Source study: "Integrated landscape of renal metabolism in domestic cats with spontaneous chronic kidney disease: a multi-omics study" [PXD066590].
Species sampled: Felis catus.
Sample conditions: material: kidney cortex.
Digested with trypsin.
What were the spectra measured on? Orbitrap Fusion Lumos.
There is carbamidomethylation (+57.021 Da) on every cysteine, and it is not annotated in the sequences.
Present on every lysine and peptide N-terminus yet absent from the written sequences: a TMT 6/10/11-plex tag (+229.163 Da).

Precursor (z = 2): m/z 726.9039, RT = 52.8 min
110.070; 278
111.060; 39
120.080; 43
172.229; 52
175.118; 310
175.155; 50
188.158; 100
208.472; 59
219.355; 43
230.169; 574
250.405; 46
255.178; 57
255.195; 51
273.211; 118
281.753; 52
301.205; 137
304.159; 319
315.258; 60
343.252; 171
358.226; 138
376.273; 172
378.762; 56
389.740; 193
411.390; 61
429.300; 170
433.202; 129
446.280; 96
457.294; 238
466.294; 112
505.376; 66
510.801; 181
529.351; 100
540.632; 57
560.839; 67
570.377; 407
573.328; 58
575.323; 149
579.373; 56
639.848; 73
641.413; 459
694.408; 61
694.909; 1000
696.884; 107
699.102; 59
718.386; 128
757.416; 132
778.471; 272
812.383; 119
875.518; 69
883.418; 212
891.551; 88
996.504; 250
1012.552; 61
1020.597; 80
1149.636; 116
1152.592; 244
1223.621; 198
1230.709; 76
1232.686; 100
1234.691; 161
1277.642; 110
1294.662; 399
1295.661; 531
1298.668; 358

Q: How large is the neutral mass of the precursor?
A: From (m/z − 1.00728) × 2 we get 1451.793 Da.

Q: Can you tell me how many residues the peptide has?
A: 11 residues in total.

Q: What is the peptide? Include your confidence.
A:
#1 AGVLAHLEEER 99%

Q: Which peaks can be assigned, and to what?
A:
110.070	Imm-H
175.118	y1
230.169	whole tag
273.211	a1
301.205	b1
304.159	y2
358.226	b2
389.740	b6++
429.300	a3
433.202	y3
446.280	b7++
457.294	b3
510.801	b8++
570.377	b4
575.323	b9++
639.848	b10++
641.413	b5
718.386	parent-NH3++
778.471	b6
812.383	y6
883.418	y7
891.551	b7
996.504	y8
1020.597	b8
1149.636	b9
1152.592	y10

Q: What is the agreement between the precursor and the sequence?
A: Against the calculated m/z of 726.9040, the error is -0.2 ppm.